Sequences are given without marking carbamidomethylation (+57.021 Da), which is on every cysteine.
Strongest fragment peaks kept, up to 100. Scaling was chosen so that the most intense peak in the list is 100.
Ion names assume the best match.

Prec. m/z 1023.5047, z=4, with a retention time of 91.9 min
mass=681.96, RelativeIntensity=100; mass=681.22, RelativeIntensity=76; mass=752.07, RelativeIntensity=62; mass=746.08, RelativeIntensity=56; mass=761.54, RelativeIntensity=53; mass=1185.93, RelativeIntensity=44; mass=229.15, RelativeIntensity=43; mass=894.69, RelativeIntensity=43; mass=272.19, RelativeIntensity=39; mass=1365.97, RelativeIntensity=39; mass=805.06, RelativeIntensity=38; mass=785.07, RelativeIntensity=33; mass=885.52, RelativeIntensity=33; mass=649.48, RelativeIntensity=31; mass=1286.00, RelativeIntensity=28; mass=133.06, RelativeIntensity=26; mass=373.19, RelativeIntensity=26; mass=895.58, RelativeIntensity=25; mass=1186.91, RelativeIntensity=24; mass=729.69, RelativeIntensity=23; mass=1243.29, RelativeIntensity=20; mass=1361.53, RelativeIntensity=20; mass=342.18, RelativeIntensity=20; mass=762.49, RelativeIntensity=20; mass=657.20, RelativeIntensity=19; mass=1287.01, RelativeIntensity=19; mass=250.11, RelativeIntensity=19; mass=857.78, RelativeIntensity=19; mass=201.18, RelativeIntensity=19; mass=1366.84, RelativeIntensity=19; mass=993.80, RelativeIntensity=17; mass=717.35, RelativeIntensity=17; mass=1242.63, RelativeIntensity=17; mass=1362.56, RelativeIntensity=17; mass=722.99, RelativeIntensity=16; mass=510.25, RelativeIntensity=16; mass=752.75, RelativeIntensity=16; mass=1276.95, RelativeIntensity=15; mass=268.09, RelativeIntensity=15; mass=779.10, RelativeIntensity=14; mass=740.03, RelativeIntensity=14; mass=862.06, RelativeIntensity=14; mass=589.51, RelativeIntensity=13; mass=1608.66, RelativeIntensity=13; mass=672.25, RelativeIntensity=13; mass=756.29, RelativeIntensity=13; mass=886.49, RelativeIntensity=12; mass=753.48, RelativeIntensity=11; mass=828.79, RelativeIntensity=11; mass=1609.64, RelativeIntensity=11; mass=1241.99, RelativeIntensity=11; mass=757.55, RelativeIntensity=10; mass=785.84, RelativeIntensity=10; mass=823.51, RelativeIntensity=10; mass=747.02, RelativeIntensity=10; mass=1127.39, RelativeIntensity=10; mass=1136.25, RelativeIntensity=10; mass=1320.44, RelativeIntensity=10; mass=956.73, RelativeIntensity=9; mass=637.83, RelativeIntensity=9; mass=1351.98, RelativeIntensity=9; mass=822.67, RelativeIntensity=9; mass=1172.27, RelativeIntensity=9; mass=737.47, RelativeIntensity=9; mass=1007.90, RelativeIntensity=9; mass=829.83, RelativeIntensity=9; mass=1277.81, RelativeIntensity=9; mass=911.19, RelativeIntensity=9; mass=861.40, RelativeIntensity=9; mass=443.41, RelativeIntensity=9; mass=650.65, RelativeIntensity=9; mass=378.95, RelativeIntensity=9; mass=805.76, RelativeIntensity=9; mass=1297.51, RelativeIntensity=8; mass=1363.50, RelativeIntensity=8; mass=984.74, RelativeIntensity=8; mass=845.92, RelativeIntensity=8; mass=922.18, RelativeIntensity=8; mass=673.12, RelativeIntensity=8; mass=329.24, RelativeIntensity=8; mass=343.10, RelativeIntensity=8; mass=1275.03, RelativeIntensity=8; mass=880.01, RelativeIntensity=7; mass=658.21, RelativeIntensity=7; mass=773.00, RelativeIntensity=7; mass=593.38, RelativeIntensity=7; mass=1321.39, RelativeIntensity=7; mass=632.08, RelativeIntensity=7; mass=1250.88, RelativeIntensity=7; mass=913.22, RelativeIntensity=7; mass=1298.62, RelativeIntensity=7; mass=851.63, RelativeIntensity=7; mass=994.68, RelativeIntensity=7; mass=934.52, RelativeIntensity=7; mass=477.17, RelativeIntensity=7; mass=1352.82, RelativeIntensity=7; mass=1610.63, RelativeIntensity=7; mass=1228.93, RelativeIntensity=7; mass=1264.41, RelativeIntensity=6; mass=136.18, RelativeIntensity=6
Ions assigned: 681.22 y11++; 761.54 y12++; 1185.93 b23++; 229.15 b2; 894.69 b17++; 272.19 y2; 1365.97 b26++; 805.06 y13++; 885.52 y7; 1286.00 b25++; 373.19 y3; 1361.53 y11; 342.18 b3; 657.20 y5; 857.78 b25+++; 201.18 a2; 993.80 b19++; 717.35 b13++; 1242.63 b24++; 1362.56 y11 M+1; 510.25 y4 or b5; 1608.66 y13; 756.29 y6; 886.49 y7 M+1; 1609.64 y13 M+1; 1136.25 b22++; 861.40 y14++; 443.41 y7++; 984.74 b19-H2O++; 329.24 y5++; 658.21 y5 M+1; 1250.88 y34+++; 1264.41 y10; 136.18 immonium Y
Possible sequences:
- EVLPASPRPDQSRPTGVPTPTSVLSCPSYEEVM(ox)HTPR 99%
Error: +0.2 ppm
Cleavages seen: 16 of 36
Order not shown by the fragments: E1-V2, P4-R13, P14-V17, P18-T19, P20-S22, S28-E30, M33-H34, P36-R37

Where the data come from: Enzymatic digestion was performed using trypsin. Fragmentation | HCD. Fragment m/z values are accurate only to about 0.5.